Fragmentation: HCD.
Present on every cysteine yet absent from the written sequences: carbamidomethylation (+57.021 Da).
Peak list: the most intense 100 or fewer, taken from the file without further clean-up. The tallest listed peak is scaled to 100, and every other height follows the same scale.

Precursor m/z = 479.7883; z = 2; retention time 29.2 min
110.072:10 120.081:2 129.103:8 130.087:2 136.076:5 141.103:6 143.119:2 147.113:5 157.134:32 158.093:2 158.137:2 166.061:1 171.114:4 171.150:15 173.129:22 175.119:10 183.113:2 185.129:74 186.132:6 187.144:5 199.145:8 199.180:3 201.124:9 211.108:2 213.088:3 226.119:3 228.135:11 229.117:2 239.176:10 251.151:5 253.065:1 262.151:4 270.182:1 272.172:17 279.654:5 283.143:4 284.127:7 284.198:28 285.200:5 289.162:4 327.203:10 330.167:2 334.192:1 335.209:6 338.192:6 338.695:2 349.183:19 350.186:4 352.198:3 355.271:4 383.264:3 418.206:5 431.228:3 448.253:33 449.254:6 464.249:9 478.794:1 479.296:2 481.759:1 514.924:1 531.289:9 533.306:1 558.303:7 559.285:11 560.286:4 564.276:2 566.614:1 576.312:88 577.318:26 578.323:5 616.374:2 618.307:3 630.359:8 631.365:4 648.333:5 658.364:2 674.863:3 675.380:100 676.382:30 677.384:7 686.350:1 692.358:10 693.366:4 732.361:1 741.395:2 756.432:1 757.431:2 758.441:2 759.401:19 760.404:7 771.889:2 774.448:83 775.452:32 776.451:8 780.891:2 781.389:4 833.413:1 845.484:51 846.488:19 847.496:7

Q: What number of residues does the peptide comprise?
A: The peptide has 9 residues.

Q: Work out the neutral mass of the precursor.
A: Result 957.562 Da; calc: (m/z − 1.00728) × 2.

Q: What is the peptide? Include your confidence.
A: IAVVQVSSR
Assignment confidence: high, 99%

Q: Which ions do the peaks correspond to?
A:
internal-AV-CO: 143.119
a2+: 157.134
y1-NH3+: 158.093
a2+ M+1: 158.137
internal-AV: 171.114
internal-VV-CO: 171.150
y1+: 175.119
b2+: 185.129
b2+ M+1: 186.132
internal-VV: 199.145
internal-VQ: 228.135
y2+: 262.151
internal-AVV: 270.182
y5-H2O++: 279.654
b3+: 284.198
b3+ M+1: 285.200
internal-VVQ: 327.203
y6++: 338.192
y6++ M+1: 338.695
y3+: 349.183
y3+ M+1: 350.186
a4+: 355.271
b4+: 383.264
y4-NH3+: 431.228
y4+: 448.253
y4+ M+1: 449.254
y5-H2O+: 558.303
y5-NH3+: 559.285
y5-NH3+ M+1: 560.286
y5+: 576.312
y5+ M+1: 577.318
y5+ M+2: 578.323
y6+: 675.380
y6+ M+1: 676.382
y6+ M+2: 677.384
y7-H2O+: 756.432
y7+: 774.448
y7+ M+1: 775.452
y7+ M+2: 776.451
y8+: 845.484
y8+ M+1: 846.488
y8+ M+2: 847.496

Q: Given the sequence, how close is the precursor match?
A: +1.4 ppm, based on a calculated m/z of 479.7876.

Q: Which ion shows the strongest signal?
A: mz=675.380; ion=y6+; description=the last 6 residues (VQVSSR), charge 1+

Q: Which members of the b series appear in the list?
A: b2, b3 and b4.